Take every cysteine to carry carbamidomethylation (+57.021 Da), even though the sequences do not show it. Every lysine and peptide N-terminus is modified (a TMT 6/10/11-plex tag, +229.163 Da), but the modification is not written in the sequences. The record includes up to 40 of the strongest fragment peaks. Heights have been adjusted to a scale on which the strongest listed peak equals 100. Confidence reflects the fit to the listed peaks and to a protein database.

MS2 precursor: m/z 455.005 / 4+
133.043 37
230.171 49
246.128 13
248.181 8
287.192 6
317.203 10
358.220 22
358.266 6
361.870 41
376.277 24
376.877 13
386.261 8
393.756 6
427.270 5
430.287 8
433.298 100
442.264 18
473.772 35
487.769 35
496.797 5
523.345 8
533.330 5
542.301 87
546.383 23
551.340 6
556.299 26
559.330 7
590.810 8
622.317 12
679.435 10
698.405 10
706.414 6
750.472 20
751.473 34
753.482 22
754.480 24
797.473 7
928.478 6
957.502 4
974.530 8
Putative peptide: SLERVCHCLGK, 0.99
Monoisotopic mass: 1815.9853 Da
Bond coverage: 9 of 10
From protein: Myelin proteolipid protein (Plp1, P60202)
Protein positions: 134-144
Precursor neutral mass: 1815.991 Da
Peptide ends: one end was not made by the enzyme
Order taken from the database: V5-C6
Identified fragments: 133.043 = C(cam) immonium, 230.171 = cleaved tag, 317.203 = b1, 358.220 = b4^2, 358.266 = y1-H2O, 376.277 = y1, 430.287 = b2, 433.298 = y2, 487.769 = b6^2, 546.383 = y3, 556.299 = b7^2, 559.330 = b3, 698.405 = b4-NH3, 706.414 = y4, 797.473 = b5-NH3, 957.502 = b6-NH3, 974.530 = b6

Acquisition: The sample derives from Mus musculus. Conditions of this sample: material: spinal cord, Triton X-100 insoluble fraction; extract: 0.5% Triton X-100 insoluble fraction. Proteolysis: trypsin. Spectra from Orbitrap Fusion Lumos.